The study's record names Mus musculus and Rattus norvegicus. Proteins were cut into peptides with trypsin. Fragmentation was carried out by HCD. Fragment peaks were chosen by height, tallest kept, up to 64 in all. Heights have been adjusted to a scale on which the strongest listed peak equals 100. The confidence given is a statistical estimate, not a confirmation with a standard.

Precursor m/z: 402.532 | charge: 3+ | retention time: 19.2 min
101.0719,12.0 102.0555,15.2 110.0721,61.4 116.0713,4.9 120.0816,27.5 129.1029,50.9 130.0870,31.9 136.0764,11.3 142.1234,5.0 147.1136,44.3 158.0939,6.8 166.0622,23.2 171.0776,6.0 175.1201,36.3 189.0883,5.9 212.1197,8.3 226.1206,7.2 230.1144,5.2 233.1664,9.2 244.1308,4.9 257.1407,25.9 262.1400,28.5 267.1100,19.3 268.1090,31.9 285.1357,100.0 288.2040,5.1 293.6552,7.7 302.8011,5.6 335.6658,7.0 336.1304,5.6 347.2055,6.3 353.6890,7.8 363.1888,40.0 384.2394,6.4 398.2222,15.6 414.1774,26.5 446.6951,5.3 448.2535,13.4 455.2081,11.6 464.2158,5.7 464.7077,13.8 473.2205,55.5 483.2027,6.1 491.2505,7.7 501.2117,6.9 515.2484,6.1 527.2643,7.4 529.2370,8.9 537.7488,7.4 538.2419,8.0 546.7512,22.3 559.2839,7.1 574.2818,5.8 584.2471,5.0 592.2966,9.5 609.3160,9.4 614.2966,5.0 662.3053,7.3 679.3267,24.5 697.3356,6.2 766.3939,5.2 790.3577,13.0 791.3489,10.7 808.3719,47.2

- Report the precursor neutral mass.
  Using (m/z − 1.00728) × 3, the mass is 1204.574 Da.

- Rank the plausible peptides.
  * IFHESTQTDK | 99%

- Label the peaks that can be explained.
  101.0719 -> imm. Q | 102.0555 -> imm. E | 110.0721 -> imm. H | 120.0816 -> imm. F | 129.1029 -> y1-H2O | 130.0870 -> y1-NH3 | 147.1136 -> y1 | 171.0776 -> internal-ST-H2O | 189.0883 -> internal-ST | 230.1144 -> internal-TQ | 233.1664 -> a2 | 244.1308 -> y2-H2O | 257.1407 -> internal-FH-CO | 262.1400 -> y2 | 267.1100 -> internal-HE | 285.1357 -> internal-FH | 363.1888 -> y3 | 398.2222 -> b3 | 414.1774 -> internal-FHE | 464.2158 -> b8-NH3 2+ | 464.7077 -> y8-NH3 2+ | 473.2205 -> y8 2+ | 491.2505 -> y4 | 501.2117 -> internal-FHES | 527.2643 -> b4 | 537.7488 -> y9-H2O 2+ | 538.2419 -> y9-NH3 2+ | 546.7512 -> y9 2+ | 574.2818 -> y5-H2O | 592.2966 -> y5 | 614.2966 -> b5 | 662.3053 -> y6-NH3 | 679.3267 -> y6 | 697.3356 -> b6-H2O | 790.3577 -> y7-H2O | 791.3489 -> y7-NH3 | 808.3719 -> y7

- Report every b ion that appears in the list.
  b3, b4 and b5.

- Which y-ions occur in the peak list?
  y1, y2, y3, y4, y5, y6, y7, y8 and y9.

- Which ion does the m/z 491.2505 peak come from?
  m/z 491.2505: y4, the last 4 residues (QTDK), charge 1+.